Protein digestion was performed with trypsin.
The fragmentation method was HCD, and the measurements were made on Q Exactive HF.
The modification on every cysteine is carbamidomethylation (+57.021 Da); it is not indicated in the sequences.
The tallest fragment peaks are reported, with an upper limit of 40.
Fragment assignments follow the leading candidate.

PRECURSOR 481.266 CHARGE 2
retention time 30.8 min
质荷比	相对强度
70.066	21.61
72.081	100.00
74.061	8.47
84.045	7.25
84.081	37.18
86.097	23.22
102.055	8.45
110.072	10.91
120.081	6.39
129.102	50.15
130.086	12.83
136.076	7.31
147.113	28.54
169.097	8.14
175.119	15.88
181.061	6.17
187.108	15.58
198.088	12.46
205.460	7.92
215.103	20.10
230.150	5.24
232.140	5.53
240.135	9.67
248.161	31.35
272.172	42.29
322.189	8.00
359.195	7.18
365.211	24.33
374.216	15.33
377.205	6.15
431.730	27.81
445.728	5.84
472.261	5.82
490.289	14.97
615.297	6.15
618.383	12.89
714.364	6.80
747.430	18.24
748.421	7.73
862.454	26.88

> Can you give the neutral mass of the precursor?
(m/z − 1.00728) × 2 = 960.517 Da.

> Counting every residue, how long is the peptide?
Peptide length = 8 residues.

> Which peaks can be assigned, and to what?
  147.113 y1 +K
  248.161 y2 +T
  377.205 y3 +E
  490.289 y4 +L
  618.383 y5 +K
  747.430 y6 +E
  374.216 y6^2
  862.454 y7 +D
  431.730 y7^2
  215.103 b2 +VD
  714.364 b6
  129.102 y1-H2O
  130.086 y1-NH3
  230.150 y2-H2O
  359.195 y3-H2O
  365.211 y6-H2O^2
  187.108 a2
  472.261 precursor-H2O^2
  72.081 imm. V
  74.061 imm. T
  84.045 imm. E-H2O
  84.081 imm. K-NH3
  86.097 imm. L/I
  102.055 imm. E

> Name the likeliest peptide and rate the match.
  VDEKLETK (secure)

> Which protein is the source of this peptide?
Ribosome quality control complex subunit NEMF (NEMF, O60524), residues 213 to 220.